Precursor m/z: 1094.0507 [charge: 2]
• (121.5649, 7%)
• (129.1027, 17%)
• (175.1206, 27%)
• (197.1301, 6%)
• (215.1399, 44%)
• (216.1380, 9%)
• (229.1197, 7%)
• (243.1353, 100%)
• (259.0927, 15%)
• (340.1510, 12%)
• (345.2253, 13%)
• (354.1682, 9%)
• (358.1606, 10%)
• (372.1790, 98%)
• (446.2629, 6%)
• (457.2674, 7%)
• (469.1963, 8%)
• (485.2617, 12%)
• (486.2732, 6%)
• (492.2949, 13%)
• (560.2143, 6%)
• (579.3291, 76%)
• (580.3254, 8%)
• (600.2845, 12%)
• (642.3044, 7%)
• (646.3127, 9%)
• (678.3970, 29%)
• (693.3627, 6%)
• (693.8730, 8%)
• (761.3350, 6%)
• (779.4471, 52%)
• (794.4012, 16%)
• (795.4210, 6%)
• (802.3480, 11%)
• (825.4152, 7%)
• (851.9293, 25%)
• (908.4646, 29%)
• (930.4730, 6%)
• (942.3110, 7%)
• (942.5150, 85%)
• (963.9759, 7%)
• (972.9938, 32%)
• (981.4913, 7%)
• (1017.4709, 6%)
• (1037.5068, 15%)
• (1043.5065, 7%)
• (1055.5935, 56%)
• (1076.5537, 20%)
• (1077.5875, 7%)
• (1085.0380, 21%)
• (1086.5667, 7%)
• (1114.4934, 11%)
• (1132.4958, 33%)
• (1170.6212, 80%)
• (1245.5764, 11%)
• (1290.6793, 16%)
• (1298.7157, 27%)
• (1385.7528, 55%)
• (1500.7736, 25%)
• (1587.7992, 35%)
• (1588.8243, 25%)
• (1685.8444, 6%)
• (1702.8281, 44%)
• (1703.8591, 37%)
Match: LEEIDSDSKDIYTVSFGIR [very strong]
Modifications: none
Precursor mass error: +5.7 ppm
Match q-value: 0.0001
From protein: 2-methoxy-6-polyprenyl-1,4-benzoquinol methylase, mitochondrial (COQ5, P49017)
Species: Saccharomyces cerevisiae
Annotation:
m/z 175.1206: y1+
m/z 215.1399: a2+
m/z 229.1197: internal ID
m/z 243.1353: b2+
m/z 259.0927: internal EE
m/z 340.1510: internal EID-H2O
m/z 345.2253: y3+
m/z 354.1682: b3-H2O+
m/z 358.1606: internal EID
m/z 372.1790: b3+
m/z 457.2674: a4+
m/z 485.2617: b4+
m/z 492.2949: y4+
m/z 579.3291: y5+
m/z 600.2845: b5+
m/z 678.3970: y6+
m/z 779.4471: y7+
m/z 794.4012: y14++
m/z 802.3480: b7+
m/z 851.9293: y15++
m/z 908.4646: y16++
m/z 942.5150: y8+
m/z 963.9759: y17-H2O++
m/z 972.9938: y17++
m/z 1017.4709: b9+
m/z 1037.5068: y18++
m/z 1055.5935: y9+
m/z 1085.0380: prec-H2O++
m/z 1114.4934: b10-H2O+
m/z 1132.4958: b10+
m/z 1170.6212: y10+
m/z 1245.5764: b11+
m/z 1298.7157: y11+
m/z 1385.7528: y12+
m/z 1500.7736: y13+
m/z 1587.7992: y14+
m/z 1702.8281: y15+

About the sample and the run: The sample originates from Saccharomyces cerevisiae. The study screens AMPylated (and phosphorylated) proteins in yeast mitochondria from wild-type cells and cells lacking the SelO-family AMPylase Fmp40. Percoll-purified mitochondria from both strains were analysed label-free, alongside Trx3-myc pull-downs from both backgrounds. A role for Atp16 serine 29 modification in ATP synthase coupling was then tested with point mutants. Sample conditions: material: mitochondria; genotype: fmp40 deletion; method: Orbitrap Exploris 480, DDA positive mode. The protein sample was treated with trypsin for digestion. The experiment used HCD for fragmentation.